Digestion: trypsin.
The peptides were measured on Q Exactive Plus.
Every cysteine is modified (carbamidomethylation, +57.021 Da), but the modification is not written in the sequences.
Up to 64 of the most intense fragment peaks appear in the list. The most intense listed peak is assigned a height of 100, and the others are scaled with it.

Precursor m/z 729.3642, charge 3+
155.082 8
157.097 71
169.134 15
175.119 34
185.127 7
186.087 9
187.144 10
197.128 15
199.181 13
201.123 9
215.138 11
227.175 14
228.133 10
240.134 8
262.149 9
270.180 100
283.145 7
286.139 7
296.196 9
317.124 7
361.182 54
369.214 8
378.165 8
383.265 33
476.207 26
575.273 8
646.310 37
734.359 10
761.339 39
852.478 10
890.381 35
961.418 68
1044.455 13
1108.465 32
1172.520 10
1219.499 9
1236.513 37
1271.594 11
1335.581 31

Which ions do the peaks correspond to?
175.119 y1
361.182 y3
476.207 y4
575.273 y5
646.310 y6
761.339 y7
890.381 y8
961.418 y9
1236.513 y11
1335.581 y12
157.097 b1
270.180 b2
383.265 b3
1044.455 y10-64
1172.520 y11-64
169.134 int PV-28
186.087 int QG
197.128 int PV
199.181 int IL-28
227.175 int IL
228.133 int VQ
286.139 int DAV
296.196 int PVV

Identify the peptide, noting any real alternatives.
(+43.01)-IILQGSPVVQM(+15.99)AEDAVDGER 85%

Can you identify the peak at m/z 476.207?
The peak at m/z 476.207 comes from y4, that is, the last 4 residues (DGER), charge 1+.